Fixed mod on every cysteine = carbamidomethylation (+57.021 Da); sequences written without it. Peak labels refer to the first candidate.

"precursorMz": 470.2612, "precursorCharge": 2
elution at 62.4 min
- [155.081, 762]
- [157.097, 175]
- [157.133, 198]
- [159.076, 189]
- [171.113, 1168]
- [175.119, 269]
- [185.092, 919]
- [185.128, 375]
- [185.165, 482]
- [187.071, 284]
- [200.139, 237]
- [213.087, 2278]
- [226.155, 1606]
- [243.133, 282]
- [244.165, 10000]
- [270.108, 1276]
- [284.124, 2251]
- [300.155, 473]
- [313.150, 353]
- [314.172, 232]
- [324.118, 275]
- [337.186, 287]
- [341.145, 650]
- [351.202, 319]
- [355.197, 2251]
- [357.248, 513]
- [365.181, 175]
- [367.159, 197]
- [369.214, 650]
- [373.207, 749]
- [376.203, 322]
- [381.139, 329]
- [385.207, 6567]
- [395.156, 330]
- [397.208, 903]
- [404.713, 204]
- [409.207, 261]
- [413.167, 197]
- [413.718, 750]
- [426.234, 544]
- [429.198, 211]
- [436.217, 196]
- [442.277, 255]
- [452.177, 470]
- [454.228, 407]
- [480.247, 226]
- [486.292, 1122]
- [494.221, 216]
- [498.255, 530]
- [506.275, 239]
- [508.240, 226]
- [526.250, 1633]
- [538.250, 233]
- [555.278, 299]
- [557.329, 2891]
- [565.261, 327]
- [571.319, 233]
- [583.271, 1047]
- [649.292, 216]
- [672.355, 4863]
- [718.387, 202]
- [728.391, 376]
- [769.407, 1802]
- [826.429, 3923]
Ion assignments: 244.17 is y2; 385.21 is y7^2+; 672.36 is y6; 826.43 is y8; 557.33 is y5; 213.09 is int. PD; 284.12 is int. PDA; 355.20 is y3-H2O; 769.41 is y7; 526.25 is int. PDALE; 226.16 is y2-H2O; 270.11 is int. GPD; 171.11 is b2; 486.29 is y4; 185.09 is int. PD-CO; 397.21 is int. PDAL; 155.08 is int. GP; 413.72 is y8^2+; 373.21 is y3; 341.15 is int. GPDA; 426.23 is a5; 300.16 is int. DAL; 454.23 is b5; 185.13 is int. AL; 376.20 is y7-H2O^2+; 187.07 is int. DA; 243.13 is int. LE; 314.17 is int. ALE; 429.20 is int. DALE; 404.71 is y8-H2O^2+; 157.13 is int. AL-CO; 436.22 is b5-H2O; 159.08 is int. DA-CO; 365.18 is b4-H2O
Likeliest peptide: LGPDALEPK
Probability: 99%
Other possibilities: n/a
Modified residues: none; Theoretical neutral mass: 938.5073 Da; Intensity explained: 84%; Cleavages seen: 7 of 8; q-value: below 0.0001; Protein match: Energy-dependent translational throttle protein EttA (ettA, Q5LW96); Stretches of unproven order: P8-K9

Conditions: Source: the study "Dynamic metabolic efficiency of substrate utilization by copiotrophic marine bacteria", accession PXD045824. Species in the dataset: Alteromonas macleodii and Ruegeria pomeroyi DSS-3. Conditions of this sample: strain: DSS-3; material: cells; medium: acetate. Digest: trypsin. MS used: Orbitrap Fusion.